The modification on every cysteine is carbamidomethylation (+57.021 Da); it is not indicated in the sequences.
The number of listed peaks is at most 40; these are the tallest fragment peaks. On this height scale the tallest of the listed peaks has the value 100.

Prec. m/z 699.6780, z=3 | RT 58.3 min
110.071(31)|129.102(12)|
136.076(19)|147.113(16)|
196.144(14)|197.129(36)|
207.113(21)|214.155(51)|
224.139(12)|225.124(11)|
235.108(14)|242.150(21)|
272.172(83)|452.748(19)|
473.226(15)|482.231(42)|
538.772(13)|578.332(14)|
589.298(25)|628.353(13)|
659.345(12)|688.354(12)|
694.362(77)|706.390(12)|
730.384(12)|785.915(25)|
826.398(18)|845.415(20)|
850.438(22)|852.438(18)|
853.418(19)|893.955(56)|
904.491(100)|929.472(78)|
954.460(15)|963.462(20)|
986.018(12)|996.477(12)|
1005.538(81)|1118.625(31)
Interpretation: VGNAQPSLPDCLDAGDLAQR, probability 0.60
Measured neutral mass: 2096.012 Da
Fragment ions: 659.345: y6, 730.384: y7, 845.415: y8, 129.102: a2
Apparently also in the isolation window: QLASEDISHITPTQGFNIK [z=3] - 147.113: y1, 242.150: b2, 578.332: y5, 706.390: y6, 904.491: y8, 1005.538: y9, 1118.625: y10

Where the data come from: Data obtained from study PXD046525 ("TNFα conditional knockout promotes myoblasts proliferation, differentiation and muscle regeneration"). The sample derives from Mus musculus. Sample conditions: material: primary myoblasts; genotype: floxed control (Tnf flox); time: 2 days differentiation; extract: cytoplasmic protein fraction. Digestion of the proteins employed trypsin. Setup: Orbitrap Exploris 480, HCD.